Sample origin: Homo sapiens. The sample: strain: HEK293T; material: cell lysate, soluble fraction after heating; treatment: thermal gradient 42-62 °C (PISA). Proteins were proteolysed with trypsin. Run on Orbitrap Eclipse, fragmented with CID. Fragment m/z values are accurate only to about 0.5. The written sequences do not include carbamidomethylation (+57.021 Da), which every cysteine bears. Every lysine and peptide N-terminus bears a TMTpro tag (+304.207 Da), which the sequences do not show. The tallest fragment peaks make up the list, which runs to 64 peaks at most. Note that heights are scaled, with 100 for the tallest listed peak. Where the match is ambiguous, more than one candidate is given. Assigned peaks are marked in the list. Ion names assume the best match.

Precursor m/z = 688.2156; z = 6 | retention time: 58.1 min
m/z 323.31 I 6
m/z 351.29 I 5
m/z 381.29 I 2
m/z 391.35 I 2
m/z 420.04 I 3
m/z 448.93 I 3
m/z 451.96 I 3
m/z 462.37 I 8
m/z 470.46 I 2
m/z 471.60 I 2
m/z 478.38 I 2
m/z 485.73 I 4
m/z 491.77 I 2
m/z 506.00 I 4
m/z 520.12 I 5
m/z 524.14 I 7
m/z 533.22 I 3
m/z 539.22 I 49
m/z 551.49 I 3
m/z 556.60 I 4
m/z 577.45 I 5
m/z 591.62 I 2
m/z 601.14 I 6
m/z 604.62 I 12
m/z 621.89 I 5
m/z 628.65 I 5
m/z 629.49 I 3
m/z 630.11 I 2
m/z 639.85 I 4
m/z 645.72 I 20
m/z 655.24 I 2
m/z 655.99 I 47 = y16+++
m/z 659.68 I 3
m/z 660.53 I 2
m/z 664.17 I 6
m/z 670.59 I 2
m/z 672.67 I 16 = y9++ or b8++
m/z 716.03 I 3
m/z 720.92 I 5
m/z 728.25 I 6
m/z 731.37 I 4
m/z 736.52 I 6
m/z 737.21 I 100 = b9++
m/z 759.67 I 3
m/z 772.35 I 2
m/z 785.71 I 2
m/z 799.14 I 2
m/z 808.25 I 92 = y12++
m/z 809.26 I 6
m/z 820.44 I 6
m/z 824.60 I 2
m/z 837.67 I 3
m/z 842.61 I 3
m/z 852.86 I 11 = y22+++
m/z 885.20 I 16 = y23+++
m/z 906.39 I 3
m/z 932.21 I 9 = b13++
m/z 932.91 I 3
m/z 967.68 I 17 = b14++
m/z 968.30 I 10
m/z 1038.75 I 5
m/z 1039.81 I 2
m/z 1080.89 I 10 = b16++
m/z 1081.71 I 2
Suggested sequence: KYGGSVGSQPPPVAPEPGPVPSSPSQEPPTKR (confident, 98%)
PTMs: only the fixed ones
Molecular formula: C166[13C]21H298N42[15N]6O55
Error: -0.6 ppm
Share of listed intensity explained: 54%
Bonds covered: 6 of 31
Species: Homo sapiens
Neutral mass: 4123.250 Da
Residues the ladder does not order: K1-Q9, P11-V13, P15-E16, P17-V20, P21-R32